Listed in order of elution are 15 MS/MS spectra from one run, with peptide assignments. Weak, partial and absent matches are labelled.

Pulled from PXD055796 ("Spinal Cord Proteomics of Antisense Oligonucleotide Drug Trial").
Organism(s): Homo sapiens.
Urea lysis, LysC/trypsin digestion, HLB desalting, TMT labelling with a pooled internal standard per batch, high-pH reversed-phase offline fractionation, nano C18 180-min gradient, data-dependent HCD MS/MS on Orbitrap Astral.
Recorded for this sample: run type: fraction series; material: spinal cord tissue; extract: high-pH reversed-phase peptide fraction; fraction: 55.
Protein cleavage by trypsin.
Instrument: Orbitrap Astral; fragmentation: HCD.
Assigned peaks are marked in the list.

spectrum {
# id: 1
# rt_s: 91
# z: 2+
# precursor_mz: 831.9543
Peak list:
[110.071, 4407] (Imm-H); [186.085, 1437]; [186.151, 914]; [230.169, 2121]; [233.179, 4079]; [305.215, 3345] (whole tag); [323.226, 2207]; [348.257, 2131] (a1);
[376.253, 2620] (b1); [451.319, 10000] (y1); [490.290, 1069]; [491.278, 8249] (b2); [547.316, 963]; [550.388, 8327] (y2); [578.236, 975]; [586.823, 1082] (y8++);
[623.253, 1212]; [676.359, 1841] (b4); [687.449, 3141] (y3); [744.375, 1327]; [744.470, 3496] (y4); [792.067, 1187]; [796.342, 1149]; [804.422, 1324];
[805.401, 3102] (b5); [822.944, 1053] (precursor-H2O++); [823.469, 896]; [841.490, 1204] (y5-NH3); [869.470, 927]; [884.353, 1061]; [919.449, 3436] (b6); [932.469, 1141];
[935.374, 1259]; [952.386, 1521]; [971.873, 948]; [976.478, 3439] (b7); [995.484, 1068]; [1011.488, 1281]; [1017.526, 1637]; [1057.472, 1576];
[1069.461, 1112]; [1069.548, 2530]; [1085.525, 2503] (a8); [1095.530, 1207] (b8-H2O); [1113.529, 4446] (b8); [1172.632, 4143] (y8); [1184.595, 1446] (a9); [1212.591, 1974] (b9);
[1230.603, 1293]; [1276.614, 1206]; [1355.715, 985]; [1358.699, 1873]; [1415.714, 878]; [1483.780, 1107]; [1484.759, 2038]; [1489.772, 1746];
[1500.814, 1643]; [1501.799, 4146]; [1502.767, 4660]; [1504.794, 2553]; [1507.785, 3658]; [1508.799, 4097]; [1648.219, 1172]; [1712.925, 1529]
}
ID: [TMTpro]-AN[Deamidated]GQENGHVK[TMTpro]
Confidence in the match: 99%
Mass error: -2.5 ppm

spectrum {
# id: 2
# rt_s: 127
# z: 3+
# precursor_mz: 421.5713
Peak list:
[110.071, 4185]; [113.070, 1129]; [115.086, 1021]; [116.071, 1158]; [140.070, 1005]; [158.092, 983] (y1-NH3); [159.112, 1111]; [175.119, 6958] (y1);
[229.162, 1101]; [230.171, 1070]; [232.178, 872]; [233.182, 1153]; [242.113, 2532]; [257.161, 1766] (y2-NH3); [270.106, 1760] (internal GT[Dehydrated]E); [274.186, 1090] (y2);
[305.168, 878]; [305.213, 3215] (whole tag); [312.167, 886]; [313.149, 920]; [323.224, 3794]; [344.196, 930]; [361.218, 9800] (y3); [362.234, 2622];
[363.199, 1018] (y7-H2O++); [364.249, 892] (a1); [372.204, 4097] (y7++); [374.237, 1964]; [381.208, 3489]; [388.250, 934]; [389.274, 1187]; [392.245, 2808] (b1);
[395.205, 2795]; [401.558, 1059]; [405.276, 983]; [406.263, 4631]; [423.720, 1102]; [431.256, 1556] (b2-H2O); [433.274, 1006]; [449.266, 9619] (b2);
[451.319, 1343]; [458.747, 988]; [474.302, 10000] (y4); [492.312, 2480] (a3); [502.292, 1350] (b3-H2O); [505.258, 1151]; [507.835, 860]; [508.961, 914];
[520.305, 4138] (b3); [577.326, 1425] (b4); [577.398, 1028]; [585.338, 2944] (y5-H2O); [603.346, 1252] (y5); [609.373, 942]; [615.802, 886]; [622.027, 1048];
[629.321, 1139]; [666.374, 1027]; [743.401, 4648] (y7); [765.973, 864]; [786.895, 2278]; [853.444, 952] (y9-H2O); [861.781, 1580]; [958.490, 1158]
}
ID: [TMTpro]-SGAGT[Dehydrated]ELSVR
Confidence in the match: 85%
Could also be: [TMTpro]-SGAGTE[Dehydrated]LSVR, probability 5%
The site of the modification is ambiguous.
Mass error: -2.4 ppm

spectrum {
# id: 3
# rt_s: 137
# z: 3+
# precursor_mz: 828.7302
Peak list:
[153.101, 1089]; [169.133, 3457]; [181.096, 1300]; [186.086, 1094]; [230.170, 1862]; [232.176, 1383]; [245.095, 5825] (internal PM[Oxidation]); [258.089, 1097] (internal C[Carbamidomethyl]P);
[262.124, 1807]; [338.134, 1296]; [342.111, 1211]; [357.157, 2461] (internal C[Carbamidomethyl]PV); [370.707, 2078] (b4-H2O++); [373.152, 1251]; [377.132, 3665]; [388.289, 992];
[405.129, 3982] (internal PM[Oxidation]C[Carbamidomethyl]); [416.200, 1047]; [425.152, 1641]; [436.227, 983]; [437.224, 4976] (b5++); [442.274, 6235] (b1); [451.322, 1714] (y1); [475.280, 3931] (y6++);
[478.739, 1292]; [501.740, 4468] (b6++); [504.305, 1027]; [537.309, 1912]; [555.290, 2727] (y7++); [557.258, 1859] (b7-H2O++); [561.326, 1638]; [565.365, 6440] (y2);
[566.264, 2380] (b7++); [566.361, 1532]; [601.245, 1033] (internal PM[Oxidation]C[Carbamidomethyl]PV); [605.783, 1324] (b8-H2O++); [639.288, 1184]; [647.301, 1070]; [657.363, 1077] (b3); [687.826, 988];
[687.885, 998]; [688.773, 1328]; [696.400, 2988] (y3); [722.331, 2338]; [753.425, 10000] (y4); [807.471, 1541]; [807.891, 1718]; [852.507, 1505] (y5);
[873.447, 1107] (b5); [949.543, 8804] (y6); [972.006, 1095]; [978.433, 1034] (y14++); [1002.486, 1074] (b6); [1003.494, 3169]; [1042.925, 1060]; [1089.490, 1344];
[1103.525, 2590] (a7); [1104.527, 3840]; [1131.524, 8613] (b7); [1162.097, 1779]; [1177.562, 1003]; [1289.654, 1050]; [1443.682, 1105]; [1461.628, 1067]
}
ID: [TMTpro]-HSQTDQ[Deamidated]EPM[Oxidation]C[Carbamidomethyl]PVGMNK[TMTpro]
Confidence in the match: 80%
Could also be: [TMTpro]-HSQTDQ[Deamidated]EP[Oxidation]MC[Carbamidomethyl]PVGMNK[TMTpro], probability 20%
The site of the modification is ambiguous.
Protein match: Collagen alpha-2(IV) chain (COL4A2, P08572)

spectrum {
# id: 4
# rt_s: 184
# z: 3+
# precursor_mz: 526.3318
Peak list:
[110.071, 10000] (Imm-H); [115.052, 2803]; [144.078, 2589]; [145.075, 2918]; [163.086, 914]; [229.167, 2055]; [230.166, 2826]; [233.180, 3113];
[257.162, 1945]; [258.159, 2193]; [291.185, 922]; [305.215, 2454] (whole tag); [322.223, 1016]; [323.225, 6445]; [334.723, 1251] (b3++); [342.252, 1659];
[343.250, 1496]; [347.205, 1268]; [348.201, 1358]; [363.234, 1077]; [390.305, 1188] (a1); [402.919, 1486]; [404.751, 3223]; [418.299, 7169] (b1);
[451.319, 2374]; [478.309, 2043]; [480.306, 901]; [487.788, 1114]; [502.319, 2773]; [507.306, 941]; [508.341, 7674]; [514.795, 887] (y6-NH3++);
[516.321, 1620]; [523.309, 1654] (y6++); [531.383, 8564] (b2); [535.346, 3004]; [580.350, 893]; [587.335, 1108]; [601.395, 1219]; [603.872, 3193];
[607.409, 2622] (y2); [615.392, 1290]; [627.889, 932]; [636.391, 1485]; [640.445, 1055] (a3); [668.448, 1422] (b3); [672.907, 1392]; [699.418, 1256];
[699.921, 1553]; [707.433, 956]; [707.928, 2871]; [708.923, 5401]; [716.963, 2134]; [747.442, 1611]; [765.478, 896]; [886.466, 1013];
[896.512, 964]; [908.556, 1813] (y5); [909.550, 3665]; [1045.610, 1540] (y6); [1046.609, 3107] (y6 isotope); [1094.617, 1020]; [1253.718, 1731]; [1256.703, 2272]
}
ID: [TMTpro]-LLHAETK[TMTpro]R isolated at M+1
Confidence in the match: 85%
Could also be: something unlisted, probability 15%
Protein match: Disks large-associated protein 2 (DLGAP2, Q9P1A6)

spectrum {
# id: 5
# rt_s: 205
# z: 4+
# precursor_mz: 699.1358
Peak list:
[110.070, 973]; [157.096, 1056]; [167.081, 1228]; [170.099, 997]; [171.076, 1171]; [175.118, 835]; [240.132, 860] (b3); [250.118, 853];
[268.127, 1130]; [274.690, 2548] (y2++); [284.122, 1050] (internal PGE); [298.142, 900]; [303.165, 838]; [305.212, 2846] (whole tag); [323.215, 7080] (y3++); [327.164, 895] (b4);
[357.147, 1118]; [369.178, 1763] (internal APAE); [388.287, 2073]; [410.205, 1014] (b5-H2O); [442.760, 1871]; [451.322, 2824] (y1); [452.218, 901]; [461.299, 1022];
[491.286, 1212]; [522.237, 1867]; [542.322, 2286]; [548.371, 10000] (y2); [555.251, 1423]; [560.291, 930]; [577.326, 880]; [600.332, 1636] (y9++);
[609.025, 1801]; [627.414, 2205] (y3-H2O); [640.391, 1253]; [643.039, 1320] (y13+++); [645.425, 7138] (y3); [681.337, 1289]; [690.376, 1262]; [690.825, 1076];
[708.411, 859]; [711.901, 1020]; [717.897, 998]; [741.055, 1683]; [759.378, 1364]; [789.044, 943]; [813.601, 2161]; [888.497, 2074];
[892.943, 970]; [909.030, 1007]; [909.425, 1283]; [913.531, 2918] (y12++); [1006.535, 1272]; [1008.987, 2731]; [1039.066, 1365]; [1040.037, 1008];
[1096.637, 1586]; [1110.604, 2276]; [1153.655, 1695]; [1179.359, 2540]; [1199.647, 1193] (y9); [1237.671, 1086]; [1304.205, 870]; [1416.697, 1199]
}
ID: AAPSTAPAEATPPK[TMTpro]PGEAEAPPK[TMTpro]
Confidence in the match: 90%
Mass error: -2.3 ppm; Protein match: BAG family molecular chaperone regulator 3 (BAG3, O95817)

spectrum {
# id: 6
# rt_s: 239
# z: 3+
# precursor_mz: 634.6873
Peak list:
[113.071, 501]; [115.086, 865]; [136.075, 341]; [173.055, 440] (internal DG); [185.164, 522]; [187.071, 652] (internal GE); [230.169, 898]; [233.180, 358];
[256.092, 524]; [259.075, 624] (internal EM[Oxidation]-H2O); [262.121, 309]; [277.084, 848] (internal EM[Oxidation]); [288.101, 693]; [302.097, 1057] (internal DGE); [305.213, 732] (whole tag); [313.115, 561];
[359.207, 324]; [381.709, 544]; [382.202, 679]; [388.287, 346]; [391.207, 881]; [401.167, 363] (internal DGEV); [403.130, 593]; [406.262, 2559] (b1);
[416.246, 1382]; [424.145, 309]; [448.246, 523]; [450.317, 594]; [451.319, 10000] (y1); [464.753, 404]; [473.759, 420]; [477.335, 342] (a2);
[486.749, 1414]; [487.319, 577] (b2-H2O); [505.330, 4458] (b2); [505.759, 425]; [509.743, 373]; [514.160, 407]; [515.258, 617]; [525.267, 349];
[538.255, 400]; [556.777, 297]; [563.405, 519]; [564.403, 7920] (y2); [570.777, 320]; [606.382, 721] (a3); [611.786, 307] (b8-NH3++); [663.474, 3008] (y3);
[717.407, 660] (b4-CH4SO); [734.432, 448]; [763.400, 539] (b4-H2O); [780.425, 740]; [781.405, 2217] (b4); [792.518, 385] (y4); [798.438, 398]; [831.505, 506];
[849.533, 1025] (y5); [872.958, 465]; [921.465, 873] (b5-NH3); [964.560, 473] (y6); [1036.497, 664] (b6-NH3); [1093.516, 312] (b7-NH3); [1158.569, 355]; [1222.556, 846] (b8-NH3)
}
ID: [TMTpro]-TVEM[Oxidation]R[Deamidated]DGEVIK[TMTpro]
Confidence in the match: 90%
Mass error: -1.3 ppm; Protein match: Glial fibrillary acidic protein (GFAP, P14136)

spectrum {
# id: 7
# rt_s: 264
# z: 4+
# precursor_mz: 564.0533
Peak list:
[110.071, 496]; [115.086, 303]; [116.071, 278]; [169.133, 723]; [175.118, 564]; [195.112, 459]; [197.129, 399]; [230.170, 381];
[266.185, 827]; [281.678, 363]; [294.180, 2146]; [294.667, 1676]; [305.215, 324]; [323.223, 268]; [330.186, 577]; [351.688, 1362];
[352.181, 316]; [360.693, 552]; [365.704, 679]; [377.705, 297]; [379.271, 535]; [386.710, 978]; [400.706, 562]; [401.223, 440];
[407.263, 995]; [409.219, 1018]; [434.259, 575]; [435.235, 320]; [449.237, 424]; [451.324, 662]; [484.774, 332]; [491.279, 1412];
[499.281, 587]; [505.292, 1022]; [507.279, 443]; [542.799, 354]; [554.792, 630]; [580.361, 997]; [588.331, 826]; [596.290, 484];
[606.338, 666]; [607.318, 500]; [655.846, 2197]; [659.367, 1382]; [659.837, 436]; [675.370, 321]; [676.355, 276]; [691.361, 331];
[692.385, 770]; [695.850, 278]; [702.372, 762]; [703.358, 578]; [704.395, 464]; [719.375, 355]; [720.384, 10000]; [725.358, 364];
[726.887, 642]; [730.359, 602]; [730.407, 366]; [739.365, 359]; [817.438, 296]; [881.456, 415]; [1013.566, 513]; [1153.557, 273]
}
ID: unknown

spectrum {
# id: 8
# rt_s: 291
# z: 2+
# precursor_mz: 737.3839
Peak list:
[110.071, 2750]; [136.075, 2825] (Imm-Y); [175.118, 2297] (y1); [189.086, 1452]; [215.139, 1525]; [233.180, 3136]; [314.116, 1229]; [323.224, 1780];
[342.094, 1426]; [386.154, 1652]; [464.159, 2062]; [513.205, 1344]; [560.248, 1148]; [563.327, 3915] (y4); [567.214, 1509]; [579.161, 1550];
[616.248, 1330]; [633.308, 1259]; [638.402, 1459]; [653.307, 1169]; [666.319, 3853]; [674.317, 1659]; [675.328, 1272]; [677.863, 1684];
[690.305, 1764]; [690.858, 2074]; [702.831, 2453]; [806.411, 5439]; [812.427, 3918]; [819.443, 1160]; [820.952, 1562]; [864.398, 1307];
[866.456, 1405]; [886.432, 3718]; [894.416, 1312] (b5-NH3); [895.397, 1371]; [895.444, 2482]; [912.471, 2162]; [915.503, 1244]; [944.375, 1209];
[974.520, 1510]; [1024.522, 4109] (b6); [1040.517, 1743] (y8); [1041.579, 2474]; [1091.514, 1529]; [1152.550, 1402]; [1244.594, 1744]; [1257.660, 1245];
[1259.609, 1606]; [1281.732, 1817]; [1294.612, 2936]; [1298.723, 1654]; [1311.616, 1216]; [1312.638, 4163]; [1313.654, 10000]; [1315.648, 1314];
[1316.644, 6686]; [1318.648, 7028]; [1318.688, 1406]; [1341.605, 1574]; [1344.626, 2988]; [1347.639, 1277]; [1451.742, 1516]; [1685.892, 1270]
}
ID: [TMTpro]-EQGYELQFR
Confidence in the match: 65%
Could also be: something unlisted, probability 35%

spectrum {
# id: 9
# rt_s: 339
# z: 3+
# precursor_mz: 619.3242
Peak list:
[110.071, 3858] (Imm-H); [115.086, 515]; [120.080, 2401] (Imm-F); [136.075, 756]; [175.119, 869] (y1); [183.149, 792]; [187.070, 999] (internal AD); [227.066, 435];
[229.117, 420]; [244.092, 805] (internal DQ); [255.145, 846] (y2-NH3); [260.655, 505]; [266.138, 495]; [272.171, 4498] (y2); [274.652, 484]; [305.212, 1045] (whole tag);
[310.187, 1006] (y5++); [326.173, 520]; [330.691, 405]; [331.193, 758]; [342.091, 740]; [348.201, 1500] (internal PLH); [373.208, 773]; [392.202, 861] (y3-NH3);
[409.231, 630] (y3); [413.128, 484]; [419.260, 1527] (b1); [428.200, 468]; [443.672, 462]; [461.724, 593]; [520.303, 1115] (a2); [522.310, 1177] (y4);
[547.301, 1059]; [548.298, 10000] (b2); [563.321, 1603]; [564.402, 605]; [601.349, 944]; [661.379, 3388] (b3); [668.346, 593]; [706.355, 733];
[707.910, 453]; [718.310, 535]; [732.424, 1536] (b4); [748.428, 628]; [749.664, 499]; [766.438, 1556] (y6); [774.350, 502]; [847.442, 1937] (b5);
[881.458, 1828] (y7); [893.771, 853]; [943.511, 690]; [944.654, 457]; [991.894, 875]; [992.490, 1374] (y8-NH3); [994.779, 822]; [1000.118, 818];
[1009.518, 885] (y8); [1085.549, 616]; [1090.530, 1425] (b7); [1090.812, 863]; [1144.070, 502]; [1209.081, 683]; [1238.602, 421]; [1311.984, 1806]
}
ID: [TMTpro]-NELADQDFPLHPR
Confidence in the match: 99%
Mass error: -2.2 ppm; Protein match: Tripartite motif-containing protein 2 (TRIM2, Q9C040)

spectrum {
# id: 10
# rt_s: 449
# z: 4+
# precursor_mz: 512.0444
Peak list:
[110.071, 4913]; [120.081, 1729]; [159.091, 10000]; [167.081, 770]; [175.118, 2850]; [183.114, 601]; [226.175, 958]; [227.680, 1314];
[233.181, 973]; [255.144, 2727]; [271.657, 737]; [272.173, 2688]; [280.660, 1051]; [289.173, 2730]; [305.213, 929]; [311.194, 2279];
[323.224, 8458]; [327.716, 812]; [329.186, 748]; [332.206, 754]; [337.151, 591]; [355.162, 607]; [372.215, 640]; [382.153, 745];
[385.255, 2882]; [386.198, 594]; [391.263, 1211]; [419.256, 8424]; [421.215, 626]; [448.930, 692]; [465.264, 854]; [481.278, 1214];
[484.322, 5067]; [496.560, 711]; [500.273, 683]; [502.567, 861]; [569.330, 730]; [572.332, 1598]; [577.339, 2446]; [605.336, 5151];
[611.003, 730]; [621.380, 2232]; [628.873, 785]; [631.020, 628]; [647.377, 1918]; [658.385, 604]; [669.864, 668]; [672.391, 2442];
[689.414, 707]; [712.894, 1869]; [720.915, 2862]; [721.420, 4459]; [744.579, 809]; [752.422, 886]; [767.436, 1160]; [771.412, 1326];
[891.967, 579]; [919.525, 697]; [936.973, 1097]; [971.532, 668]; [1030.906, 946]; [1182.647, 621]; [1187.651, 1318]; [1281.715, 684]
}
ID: none found

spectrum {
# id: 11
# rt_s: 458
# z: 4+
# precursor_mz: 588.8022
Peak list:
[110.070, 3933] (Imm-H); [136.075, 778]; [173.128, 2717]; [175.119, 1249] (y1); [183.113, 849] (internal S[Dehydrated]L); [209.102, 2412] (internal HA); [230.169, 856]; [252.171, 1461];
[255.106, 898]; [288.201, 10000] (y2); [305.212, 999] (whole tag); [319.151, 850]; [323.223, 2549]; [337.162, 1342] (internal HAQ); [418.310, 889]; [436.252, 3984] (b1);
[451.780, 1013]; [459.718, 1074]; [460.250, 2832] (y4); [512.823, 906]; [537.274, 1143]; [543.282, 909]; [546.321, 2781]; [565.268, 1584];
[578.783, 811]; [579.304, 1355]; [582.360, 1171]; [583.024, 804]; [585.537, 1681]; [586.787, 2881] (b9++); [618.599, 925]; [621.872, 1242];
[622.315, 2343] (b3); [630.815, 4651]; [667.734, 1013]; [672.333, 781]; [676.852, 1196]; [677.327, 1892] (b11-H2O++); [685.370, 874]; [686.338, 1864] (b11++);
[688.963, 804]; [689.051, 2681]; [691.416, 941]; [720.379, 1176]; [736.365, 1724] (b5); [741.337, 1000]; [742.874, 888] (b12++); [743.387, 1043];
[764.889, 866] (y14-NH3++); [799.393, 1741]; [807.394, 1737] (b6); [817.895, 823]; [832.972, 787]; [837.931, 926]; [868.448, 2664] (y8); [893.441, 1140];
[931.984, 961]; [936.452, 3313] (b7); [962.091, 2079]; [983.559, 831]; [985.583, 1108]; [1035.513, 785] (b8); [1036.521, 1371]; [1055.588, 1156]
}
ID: [TMTpro]-MEGGGAEVHAQLPS[Dehydrated]LEGDLR
Confidence in the match: 50%
Could also be: [TMTpro]-MEGGGAEVHAQLPSLE[Dehydrated]GDLR, probability 35%; something unlisted, probability 15%
The site of the modification is ambiguous.
Protein match: Neuroblast differentiation-associated protein AHNAK (AHNAK, Q09666)

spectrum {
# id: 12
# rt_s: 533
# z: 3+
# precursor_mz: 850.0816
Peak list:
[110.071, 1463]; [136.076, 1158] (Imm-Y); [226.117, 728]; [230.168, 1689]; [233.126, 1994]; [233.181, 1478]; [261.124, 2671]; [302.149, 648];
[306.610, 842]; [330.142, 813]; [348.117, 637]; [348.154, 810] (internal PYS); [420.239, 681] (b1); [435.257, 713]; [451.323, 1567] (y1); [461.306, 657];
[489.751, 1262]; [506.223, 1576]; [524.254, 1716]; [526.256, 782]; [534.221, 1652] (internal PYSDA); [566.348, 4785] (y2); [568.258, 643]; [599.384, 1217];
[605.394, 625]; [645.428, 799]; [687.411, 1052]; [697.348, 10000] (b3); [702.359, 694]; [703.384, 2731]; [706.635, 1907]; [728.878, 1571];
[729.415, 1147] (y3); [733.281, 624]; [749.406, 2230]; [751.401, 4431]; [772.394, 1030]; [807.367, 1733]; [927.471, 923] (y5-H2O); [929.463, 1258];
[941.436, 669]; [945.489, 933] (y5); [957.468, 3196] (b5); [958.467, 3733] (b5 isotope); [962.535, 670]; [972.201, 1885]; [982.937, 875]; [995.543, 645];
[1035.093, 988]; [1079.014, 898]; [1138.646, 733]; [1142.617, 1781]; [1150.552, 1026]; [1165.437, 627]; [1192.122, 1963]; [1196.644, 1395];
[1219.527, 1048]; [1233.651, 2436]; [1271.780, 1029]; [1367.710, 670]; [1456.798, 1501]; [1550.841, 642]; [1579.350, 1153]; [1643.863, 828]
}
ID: [TMTpro]-DYNPYPYSDAIN[Deamidated]TYDK[TMTpro]
Confidence in the match: 85%
Could also be: something unlisted, probability 15%
Mass error: -2.9 ppm; Protein match: CLIP-associating protein 1 (CLASP1, Q7Z460)

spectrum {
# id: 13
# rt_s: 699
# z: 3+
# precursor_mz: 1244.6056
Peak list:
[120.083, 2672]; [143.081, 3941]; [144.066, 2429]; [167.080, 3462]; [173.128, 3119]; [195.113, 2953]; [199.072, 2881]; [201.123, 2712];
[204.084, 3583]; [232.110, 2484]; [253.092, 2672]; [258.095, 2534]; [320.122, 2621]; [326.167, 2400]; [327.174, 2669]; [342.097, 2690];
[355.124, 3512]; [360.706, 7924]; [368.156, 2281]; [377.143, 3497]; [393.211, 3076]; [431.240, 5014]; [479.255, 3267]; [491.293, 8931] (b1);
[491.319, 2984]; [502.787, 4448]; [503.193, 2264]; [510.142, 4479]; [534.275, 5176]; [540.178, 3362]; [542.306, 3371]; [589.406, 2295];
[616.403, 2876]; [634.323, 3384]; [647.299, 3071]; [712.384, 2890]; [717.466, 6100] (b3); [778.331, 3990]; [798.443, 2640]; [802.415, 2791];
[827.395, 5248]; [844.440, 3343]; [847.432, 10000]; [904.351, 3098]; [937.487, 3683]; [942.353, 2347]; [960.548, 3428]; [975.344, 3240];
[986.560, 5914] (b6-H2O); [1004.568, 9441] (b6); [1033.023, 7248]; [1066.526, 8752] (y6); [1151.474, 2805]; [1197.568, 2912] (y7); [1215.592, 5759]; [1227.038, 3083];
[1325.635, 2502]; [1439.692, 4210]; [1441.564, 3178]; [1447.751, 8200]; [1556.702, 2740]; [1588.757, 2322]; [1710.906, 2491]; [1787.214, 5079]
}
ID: [TMTpro]-WLLEGTPSSASEGDEDLRRQ[Deamidated]MQDDEQK[TMTpro] isolated at M+2
Confidence in the match: 25%
Could also be: [TMTpro]-WLLEGTPSSASEGDEDLRRQMQ[Deamidated]DDEQK[TMTpro] isolated at M+2, probability 15%; [TMTpro]-WLLEGTPSSASEGDEDLRRQMQDDEQ[Deamidated]K[TMTpro] isolated at M+2, probability 10%; [TMTpro]-WLLEGTPSSASEGDEDLRRQMQDDEQK[TMTpro] isolated at M+3, probability 5%; something unlisted, probability 45%
The 1 Da shift has two readings: isotope or deamidation.

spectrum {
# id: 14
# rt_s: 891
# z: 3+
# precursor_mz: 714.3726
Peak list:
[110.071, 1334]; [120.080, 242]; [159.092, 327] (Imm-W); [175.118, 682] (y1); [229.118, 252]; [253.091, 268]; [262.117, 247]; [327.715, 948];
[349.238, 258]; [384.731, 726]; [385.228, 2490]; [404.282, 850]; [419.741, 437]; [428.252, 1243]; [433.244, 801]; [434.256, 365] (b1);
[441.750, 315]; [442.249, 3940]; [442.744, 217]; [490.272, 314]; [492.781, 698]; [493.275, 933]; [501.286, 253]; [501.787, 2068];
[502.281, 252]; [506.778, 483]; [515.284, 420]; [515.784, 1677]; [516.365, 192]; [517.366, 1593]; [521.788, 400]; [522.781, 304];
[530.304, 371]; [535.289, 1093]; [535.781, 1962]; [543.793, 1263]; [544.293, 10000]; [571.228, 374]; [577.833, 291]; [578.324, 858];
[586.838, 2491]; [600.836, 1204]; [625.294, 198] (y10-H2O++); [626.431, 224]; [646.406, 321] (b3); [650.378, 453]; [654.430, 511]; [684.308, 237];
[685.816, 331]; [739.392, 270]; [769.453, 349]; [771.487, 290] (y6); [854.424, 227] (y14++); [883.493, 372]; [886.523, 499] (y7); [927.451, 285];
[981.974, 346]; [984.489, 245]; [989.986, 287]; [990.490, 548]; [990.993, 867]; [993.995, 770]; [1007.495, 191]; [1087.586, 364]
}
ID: [TMTpro]-EVLLDEDDDLWIALR with a sodium ion in place of a proton (+21.982 Da); the site is not settled
Confidence in the match: 30%
Could also be: something unlisted, probability 70%

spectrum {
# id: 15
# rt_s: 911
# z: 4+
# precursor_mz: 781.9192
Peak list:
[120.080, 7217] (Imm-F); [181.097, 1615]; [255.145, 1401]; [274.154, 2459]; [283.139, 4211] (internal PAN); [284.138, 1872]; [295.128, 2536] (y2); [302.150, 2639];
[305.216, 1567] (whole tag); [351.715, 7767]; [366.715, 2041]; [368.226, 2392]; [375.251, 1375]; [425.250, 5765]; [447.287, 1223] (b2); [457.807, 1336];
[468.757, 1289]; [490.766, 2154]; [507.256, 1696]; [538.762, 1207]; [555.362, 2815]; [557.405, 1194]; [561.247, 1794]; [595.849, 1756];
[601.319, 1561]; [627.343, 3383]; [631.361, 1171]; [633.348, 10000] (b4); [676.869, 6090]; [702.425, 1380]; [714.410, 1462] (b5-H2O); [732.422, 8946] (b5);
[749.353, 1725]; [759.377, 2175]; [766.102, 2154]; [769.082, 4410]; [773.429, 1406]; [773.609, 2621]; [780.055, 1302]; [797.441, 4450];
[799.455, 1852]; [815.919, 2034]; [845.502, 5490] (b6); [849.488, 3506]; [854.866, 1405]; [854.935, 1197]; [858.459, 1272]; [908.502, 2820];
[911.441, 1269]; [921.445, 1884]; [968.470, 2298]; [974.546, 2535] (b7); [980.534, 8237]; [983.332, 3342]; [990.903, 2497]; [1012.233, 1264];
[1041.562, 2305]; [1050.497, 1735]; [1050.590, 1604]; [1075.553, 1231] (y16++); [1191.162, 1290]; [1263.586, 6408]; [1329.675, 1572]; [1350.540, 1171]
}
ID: [TMTpro]-AAGEVLEPANLLAEEK[TMTpro]DEDLLFE isolated at M+1
Confidence in the match: 90%
Protein match: V-type proton ATPase subunit D (ATP6V1D, Q9Y5K8)